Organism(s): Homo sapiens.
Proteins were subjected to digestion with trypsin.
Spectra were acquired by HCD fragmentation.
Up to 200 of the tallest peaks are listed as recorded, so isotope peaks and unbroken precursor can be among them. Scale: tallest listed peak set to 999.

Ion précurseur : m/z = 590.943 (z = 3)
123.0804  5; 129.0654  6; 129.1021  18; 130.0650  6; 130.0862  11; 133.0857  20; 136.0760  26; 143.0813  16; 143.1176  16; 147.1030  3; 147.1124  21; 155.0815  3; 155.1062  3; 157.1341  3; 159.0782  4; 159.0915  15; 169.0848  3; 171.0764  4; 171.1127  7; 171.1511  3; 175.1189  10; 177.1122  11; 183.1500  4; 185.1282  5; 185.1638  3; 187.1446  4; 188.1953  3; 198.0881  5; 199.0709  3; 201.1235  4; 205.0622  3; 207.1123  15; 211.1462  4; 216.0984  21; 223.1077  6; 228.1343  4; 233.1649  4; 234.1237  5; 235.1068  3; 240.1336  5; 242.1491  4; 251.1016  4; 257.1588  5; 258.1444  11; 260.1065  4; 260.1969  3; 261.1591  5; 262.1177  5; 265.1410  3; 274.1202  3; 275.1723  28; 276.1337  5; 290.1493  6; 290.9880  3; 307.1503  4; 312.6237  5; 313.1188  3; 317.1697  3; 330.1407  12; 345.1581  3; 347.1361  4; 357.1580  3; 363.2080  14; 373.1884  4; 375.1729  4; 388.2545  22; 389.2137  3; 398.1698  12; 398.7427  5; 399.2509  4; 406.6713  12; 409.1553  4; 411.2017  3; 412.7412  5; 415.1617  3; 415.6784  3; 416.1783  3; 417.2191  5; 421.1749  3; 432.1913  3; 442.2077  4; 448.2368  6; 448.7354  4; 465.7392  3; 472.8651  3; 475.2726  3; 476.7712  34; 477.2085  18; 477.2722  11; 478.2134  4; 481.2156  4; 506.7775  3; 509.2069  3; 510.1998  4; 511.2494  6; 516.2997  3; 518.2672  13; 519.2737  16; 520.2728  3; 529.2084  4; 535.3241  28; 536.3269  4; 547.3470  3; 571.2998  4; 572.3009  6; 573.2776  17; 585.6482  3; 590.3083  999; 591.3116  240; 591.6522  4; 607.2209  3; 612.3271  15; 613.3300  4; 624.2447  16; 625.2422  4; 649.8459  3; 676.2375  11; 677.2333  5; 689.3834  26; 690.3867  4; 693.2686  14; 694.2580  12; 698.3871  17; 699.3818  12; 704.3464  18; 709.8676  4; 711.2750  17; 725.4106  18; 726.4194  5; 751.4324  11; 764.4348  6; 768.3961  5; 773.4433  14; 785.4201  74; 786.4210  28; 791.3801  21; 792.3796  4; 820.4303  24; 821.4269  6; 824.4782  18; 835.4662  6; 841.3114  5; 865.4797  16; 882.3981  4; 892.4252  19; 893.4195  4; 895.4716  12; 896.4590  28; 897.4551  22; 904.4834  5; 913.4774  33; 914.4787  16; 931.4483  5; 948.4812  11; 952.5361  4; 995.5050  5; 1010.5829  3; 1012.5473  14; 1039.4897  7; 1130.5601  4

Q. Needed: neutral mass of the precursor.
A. In daltons, 1769.807, from (m/z − 1.00728) × 3.

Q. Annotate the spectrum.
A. 147.1124: y1+; 275.1723: y2+; 388.2545: y3+; 535.3241: y4+; 698.3871: y5+; 785.4201: y6+; 913.4774: y7+; 216.0984: b2+; 330.1407: b3+; 477.2085: b4+; 624.2447: b5+; 711.2750: b6+; 129.1021: y1-H2O+; 130.0862: y1-NH3+; 257.1588: y2-H2O+; 258.1444: y2-NH3+; 768.3961: y6-NH3+; 895.4716: y7-H2O+; 896.4590: y7-NH3+; 448.2368: y7-H2O++; 1130.5601: y9-NH3+; 198.0881: b2-H2O+; 199.0709: b2-NH3+; 607.2209: b5-NH3+; 693.2686: b6-H2O+; 841.3114: b7-NH3+; 398.1698: SYF internal; 409.1553: NFM[+15.9949] internal; 510.1998: M[+15.9949]SFQ internal; 529.2084: FM[+15.9949]SF internal; 136.0760: imm. Y; 448.7354: y7-H2O++ isotope; 478.2134: b4+ isotope; 536.3269: y4+ isotope; 625.2422: b5+ isotope; 786.4210: y6+ isotope; 897.4551: y7-NH3+ isotope; 914.4787: y7+ isotope

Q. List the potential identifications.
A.
1) TNNFM[+15.9949]SFQSYFLQK, very high